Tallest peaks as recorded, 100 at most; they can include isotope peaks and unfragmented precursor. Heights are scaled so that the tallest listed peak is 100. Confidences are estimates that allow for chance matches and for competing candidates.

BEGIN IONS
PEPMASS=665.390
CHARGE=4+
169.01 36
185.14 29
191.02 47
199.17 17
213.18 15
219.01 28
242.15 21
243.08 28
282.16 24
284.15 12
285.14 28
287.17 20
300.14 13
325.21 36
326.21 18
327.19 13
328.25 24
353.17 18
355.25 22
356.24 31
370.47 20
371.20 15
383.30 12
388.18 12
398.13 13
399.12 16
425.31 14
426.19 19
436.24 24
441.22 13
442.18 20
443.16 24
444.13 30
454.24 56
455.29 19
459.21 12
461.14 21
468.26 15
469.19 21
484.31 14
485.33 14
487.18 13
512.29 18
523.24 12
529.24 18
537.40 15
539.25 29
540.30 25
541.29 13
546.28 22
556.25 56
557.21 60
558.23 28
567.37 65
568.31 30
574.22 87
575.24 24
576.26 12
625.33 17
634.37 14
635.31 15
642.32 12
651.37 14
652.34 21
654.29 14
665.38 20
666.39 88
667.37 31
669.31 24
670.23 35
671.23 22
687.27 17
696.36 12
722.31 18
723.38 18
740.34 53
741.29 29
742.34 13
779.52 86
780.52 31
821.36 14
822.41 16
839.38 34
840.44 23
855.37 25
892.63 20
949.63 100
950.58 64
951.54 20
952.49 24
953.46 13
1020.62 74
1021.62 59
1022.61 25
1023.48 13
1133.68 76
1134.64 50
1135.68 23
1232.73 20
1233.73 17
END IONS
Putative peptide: SMAGNIIPAIATTNAVIAGLIVLEGLK(+8) (99%)
Calculated mass: 2657.5281 Da
Intensity explained: 49%
Protein match: SUMO-activating enzyme subunit 2 (UBA2, Q9UBT2)
Location: 378-404
Organism: Homo sapiens
Measured neutral mass: 2657.531 Da
Order taken from the database: S1-M2, A3-N5, P8-A9, I10-N14, I21-V22, G25-K27
Peak assignments: 191.02 is a2; 219.01 is b2; 325.21 is y3; 436.24 is y4-H2O; 443.16 is b5-H2O; 444.13 is b5-NH3; 454.24 is y4; 455.29 is y4 M+1; 461.14 is b5; 546.28 is a6; 556.25 is b6-H2O; 557.21 is b6-NH3; 558.23 is b6-NH3 M+1; 567.37 is y5; 568.31 is y5 M+1; 574.22 is b6; 575.24 is b6 M+1; 652.34 is y13^2; 669.31 is b7-H2O or b14-H2O^2; 687.27 is b7; 779.52 is y7; 780.52 is y7 M+1; 855.37 is b9; 892.63 is y8; 949.63 is y9; 950.58 is y9 M+1; 1020.62 is y10; 1021.62 is y10 M+1; 1133.68 is y11; 1134.64 is y11 M+1; 1232.73 is y12; 1233.73 is y12 M+1

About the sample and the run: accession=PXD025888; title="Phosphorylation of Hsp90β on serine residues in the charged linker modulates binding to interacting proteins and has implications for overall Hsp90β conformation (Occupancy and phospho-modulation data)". Sample origin: Homo sapiens. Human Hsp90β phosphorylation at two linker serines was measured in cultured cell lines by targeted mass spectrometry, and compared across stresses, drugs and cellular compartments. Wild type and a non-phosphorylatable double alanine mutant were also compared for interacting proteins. The measurements were made on Orbitrap Fusion. MS2 resolution: low (0.5 m/z tolerance).